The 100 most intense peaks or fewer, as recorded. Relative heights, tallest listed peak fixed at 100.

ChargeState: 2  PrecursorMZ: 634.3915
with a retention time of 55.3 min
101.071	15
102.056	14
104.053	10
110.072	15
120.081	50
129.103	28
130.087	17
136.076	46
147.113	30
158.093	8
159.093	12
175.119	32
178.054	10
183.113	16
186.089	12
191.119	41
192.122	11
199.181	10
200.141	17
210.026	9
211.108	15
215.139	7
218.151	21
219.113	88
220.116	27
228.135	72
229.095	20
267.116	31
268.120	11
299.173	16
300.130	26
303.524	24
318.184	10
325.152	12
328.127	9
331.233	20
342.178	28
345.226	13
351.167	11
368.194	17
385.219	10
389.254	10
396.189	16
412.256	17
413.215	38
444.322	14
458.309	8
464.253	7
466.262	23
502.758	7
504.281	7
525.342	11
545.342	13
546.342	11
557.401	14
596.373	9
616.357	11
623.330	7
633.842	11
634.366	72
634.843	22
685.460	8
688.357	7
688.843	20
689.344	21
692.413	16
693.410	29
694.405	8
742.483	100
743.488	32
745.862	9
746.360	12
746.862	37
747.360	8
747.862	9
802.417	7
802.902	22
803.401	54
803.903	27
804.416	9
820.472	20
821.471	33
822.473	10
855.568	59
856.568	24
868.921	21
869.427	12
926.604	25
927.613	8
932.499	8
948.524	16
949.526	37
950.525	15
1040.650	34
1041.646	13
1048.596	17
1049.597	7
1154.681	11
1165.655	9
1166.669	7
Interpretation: INNAIGQILLAK (near certain)
PTMs: none
Molecular formula: C57H102N16O16
Monoisotopic mass: 1266.7660 Da
Precursor mass error: +2.0 ppm
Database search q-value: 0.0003
Neutral mass: 1266.768 Da
Annotation: 101.07 immonium Q, 129.10 y1-H2O, 130.09 y1-NH3, 147.11 y1, 200.14 a2, 211.11 b2-NH3, 218.15 y2, 228.14 b2, 299.17 internal NAI, 300.13 internal NNA, 325.15 b3-NH3, 331.23 y3, 342.18 b3, 385.22 a4, 396.19 b4-NH3, 412.26 internal IGQI, 413.22 b4, 444.32 y4, 557.40 y5, 685.46 y6, 742.48 y7, 743.49 y7 isotope, 855.57 y8, 856.57 y8 isotope, 926.60 y9, 927.61 y9 isotope, 1040.65 y10, 1041.65 y10 isotope, 1154.68 y11

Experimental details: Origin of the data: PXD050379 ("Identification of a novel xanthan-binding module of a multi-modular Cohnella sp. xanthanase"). The origin of the sample is Cohnella sp. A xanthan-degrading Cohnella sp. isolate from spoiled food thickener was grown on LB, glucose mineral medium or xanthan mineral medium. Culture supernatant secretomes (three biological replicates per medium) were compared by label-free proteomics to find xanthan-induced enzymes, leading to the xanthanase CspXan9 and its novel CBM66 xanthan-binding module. Recorded for this sample: strain: 56 VKM B-36720; genome: JAZDQE000000000; material: culture supernatant (secretome); extract: in-gel tryptic digest. The peptides come from proteins digested with trypsin. The mass spectrometer used was Q Exactive HF, with HCD as the fragmentation method.